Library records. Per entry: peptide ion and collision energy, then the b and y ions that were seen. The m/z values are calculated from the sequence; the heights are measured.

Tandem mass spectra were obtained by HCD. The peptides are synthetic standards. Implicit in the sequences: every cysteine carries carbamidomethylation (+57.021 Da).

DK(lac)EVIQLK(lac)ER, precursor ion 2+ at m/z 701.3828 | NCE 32
mass = 175.119 h = 100 ion = y1
mass = 304.162 h = 38 ion = y2
mass = 316.150 h = 60 ion = b2
mass = 429.756 h = 4 ion = y6 2+
mass = 445.193 h = 71 ion = b3
mass = 504.278 h = 37 ion = y3
mass = 543.811 h = 24 ion = y8 2+
mass = 544.261 h = 25 ion = b4
mass = 617.362 h = 10 ion = y4
mass = 745.420 h = 32 ion = y5
mass = 858.504 h = 51 ion = y6
mass = 898.488 h = 2 ion = b7
mass = 957.573 h = 38 ion = y7
mass = 1086.615 h = 42 ion = y8

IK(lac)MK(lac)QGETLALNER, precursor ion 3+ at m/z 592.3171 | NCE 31
mass = 175.119 h = 31 ion = y1
mass = 304.162 h = 17 ion = y2
mass = 314.207 h = 11 ion = b2
mass = 358.208 h = 42 ion = y6 2+
mass = 415.726 h = 4 ion = b6 2+
mass = 445.248 h = 3 ion = b3
mass = 480.247 h = 4 ion = b7 2+
mass = 530.771 h = 1 ion = b8 2+
mass = 531.289 h = 13 ion = y4
mass = 602.326 h = 28 ion = y5
mass = 645.364 h = 3 ion = b4
mass = 715.410 h = 100 ion = y6
mass = 731.372 h = 1 ion = y12 2+
mass = 816.457 h = 8 ion = y7
mass = 830.444 h = 9 ion = b6
mass = 945.500 h = 3 ion = y8
mass = 959.487 h = 2 ion = b7
mass = 1002.521 h = 3 ion = y9
mass = 1060.534 h = 3 ion = b8

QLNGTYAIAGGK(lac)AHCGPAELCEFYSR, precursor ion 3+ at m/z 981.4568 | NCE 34
mass = 175.119 h = 53 ion = y1
mass = 242.150 h = 58 ion = b2
mass = 262.151 h = 36 ion = y2
mass = 351.166 h = 13 ion = y5 2+
mass = 356.193 h = 13 ion = b3
mass = 413.214 h = 7 ion = b4
mass = 425.214 h = 33 ion = y3
mass = 514.262 h = 7 ion = b5
mass = 572.283 h = 79 ion = y4
mass = 701.325 h = 23 ion = y5
mass = 748.362 h = 9 ion = b7
mass = 1005.943 h = 10 ion = y17 2+
mass = 1328.594 h = 100 ion = y11
mass = 1351.110 h = 20 ion = y24 2+

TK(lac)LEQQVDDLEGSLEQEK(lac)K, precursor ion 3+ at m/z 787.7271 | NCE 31
mass = 147.113 h = 9 ion = y1
mass = 302.171 h = 6 ion = b2
mass = 347.229 h = 2 ion = y2
mass = 467.248 h = 2 ion = y7 2+
mass = 560.280 h = 3 ion = y9 2+
mass = 604.330 h = 6 ion = y4
mass = 674.336 h = 4 ion = y11 2+
mass = 686.336 h = 3 ion = b11 2+
mass = 845.413 h = 1 ion = y14 2+
mass = 846.457 h = 14 ion = y6
mass = 879.426 h = 1 ion = b15 2+
mass = 899.483 h = 1 ion = b7
mass = 909.442 h = 1 ion = y15 2+
mass = 933.489 h = 13 ion = y7
mass = 990.510 h = 100 ion = y8
mass = 1119.553 h = 1 ion = y9
mass = 1462.691 h = 1 ion = y12

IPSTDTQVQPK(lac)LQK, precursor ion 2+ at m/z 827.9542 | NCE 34
mass = 147.113 h = 20 ion = y1
mass = 211.144 h = 15 ion = b2
mass = 275.171 h = 15 ion = y2
mass = 298.176 h = 24 ion = b3
mass = 388.255 h = 20 ion = y3
mass = 514.251 h = 7 ion = b5
mass = 588.372 h = 5 ion = y4
mass = 685.424 h = 100 ion = y5
mass = 771.412 h = 14 ion = y13 2+
mass = 813.483 h = 17 ion = y6
mass = 842.425 h = 9 ion = b8
mass = 912.551 h = 25 ion = y7
mass = 970.484 h = 12 ion = b9
mass = 1040.610 h = 9 ion = y8
mass = 1067.537 h = 8 ion = b10
mass = 1141.658 h = 21 ion = y9
mass = 1256.684 h = 13 ion = y10
mass = 1357.732 h = 11 ion = y11
mass = 1444.764 h = 21 ion = y12

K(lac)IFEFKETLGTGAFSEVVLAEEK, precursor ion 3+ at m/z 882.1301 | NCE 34
mass = 147.113 h = 28 ion = y1
mass = 276.155 h = 8 ion = y2
mass = 314.207 h = 4 ion = b2
mass = 688.388 h = 52 ion = y6
mass = 775.409 h = 8 ion = y15 2+
mass = 787.456 h = 34 ion = y7
mass = 916.499 h = 31 ion = y8
mass = 1003.531 h = 90 ion = y9
mass = 1150.599 h = 100 ion = y10
mass = 1221.636 h = 35 ion = y11
mass = 1222.633 h = 16 ion = y22 2+
mass = 1278.658 h = 94 ion = y12
mass = 1379.705 h = 39 ion = y13
mass = 1436.727 h = 82 ion = y14
mass = 1549.811 h = 10 ion = y15

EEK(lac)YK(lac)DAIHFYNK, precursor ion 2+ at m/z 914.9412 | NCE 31
mass = 147.113 h = 100 ion = y1
mass = 259.092 h = 65 ion = b2
mass = 261.156 h = 43 ion = y2
mass = 424.219 h = 62 ion = y3
mass = 459.209 h = 61 ion = b3
mass = 571.287 h = 67 ion = y4
mass = 604.309 h = 25 ion = y9 2+
mass = 708.346 h = 59 ion = y5
mass = 784.867 h = 11 ion = b11 2+
mass = 785.899 h = 8 ion = y11 2+
mass = 821.430 h = 33 ion = y6
mass = 822.388 h = 51 ion = b5
mass = 850.420 h = 31 ion = y12 2+
mass = 892.468 h = 51 ion = y7
mass = 937.415 h = 3 ion = b6
mass = 1007.495 h = 20 ion = y8
mass = 1008.452 h = 31 ion = b7
mass = 1207.611 h = 23 ion = y9
mass = 1370.674 h = 17 ion = y10

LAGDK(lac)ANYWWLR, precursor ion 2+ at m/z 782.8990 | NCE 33
mass = 175.119 h = 34 ion = y1
mass = 185.128 h = 28 ion = b2
mass = 242.150 h = 8 ion = b3
mass = 288.203 h = 29 ion = y2
mass = 357.177 h = 9 ion = b4
mass = 469.238 h = 2 ion = y6 2+
mass = 474.282 h = 46 ion = y3
mass = 557.293 h = 4 ion = b5
mass = 604.814 h = 3 ion = y8 2+
mass = 628.330 h = 3 ion = b6
mass = 660.362 h = 48 ion = y4
mass = 726.357 h = 1 ion = y11 2+
mass = 742.373 h = 2 ion = b7
mass = 823.425 h = 37 ion = y5
mass = 905.436 h = 2 ion = b8
mass = 937.468 h = 78 ion = y6
mass = 1008.505 h = 100 ion = y7
mass = 1208.621 h = 36 ion = y8
mass = 1277.595 h = 1 ion = b10
mass = 1323.648 h = 11 ion = y9
mass = 1380.670 h = 51 ion = y10
mass = 1390.679 h = 1 ion = b11
mass = 1451.707 h = 12 ion = y11

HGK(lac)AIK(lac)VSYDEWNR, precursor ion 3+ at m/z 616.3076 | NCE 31
mass = 175.119 h = 90 ion = y1
mass = 233.624 h = 9 ion = b4 2+
mass = 238.124 h = 2 ion = y3 2+
mass = 289.162 h = 21 ion = y2
mass = 290.166 h = 10 ion = b5 2+
mass = 390.224 h = 47 ion = b6 2+
mass = 395.204 h = 18 ion = b3
mass = 466.241 h = 36 ion = b4
mass = 483.274 h = 10 ion = b8 2+
mass = 534.741 h = 14 ion = y8 2+
mass = 579.325 h = 52 ion = b5
mass = 604.284 h = 52 ion = y4
mass = 719.311 h = 45 ion = y5
mass = 779.441 h = 50 ion = b6
mass = 878.509 h = 17 ion = b7
mass = 882.374 h = 17 ion = y6
mass = 965.541 h = 4 ion = b8
mass = 969.406 h = 100 ion = y7
mass = 1068.474 h = 29 ion = y8